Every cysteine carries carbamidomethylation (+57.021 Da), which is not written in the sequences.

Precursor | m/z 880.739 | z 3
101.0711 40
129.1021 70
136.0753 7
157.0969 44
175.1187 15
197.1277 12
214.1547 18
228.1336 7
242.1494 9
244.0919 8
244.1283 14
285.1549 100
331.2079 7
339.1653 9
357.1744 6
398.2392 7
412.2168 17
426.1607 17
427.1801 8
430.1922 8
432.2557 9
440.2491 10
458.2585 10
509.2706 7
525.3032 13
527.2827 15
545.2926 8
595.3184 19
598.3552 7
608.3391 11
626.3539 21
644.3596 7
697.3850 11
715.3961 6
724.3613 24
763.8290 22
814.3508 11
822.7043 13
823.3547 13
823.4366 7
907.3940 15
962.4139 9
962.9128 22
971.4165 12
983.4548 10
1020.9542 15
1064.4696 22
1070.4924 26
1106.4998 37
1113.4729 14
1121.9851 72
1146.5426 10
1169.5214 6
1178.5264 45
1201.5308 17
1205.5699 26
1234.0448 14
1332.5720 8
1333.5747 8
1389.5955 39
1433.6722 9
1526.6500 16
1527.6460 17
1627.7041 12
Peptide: GVQLN[Deamidated]SVQWTHGMMSCVEYTGVR
Posterior probability: 0.99
PTMs: deamidation on N5 | Molecular formula: C112H174N32O36S3 | Share of listed intensity explained: 74% | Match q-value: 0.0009 | Precursor neutral mass: 2639.195 Da | Order not fixed by the main ion series: G1-V2, G21-V22
Fragment ions:
- imm Q, 101.0711
- a2, 129.1021
- imm Y, 136.0753
- b2, 157.0969
- y1, 175.1187
- internal-QL-28, 214.1547
- internal-VQ, 228.1336
- internal-QL, 242.1494
- b3, 285.1549
- y3, 331.2079
- internal-QLN[Deamidated], 357.1744
- b4, 398.2392
- y7(2+), 412.2168
- internal-N[Deamidated]SVQ, 430.1922
- y4, 432.2557
- y5, 595.3184
- y6, 724.3613
- y13(2+), 763.8290
- y14(2+), 814.3508
- y7, 823.4366
- y15(2+), 907.3940
- y16-18(2+), 962.4139
- y16-17(2+), 962.9128
- y16(2+), 971.4165
- y8, 983.4548
- y17(2+), 1020.9542
- y18(2+), 1064.4696
- y9, 1070.4924
- y19-17(2+), 1113.4729
- y19(2+), 1121.9851
- y20-18(2+), 1169.5214
- y20(2+), 1178.5264
- y10, 1201.5308
- y21-17(2+), 1234.0448
- y11, 1332.5720
- y11 M+1, 1333.5747
- y12, 1389.5955
- y13, 1526.6500
- y13 M+1, 1527.6460
- y14, 1627.7041

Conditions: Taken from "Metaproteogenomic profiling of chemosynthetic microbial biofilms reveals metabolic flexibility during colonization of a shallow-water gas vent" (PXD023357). Experimental condition: organism: microbial mat metagenome (Epsilon- and Gammaproteobacteria); material: filamentous microbial biofilm; setting: shallow-water marine gas vent, about 3 m depth; extract: total protein, Laemmli buffer and urea, in-gel trypsin digest; method: label-free nanoLC-MS/MS, C18, Q Exactive HF, data-dependent acquisition. Digestion of the proteins employed trypsin.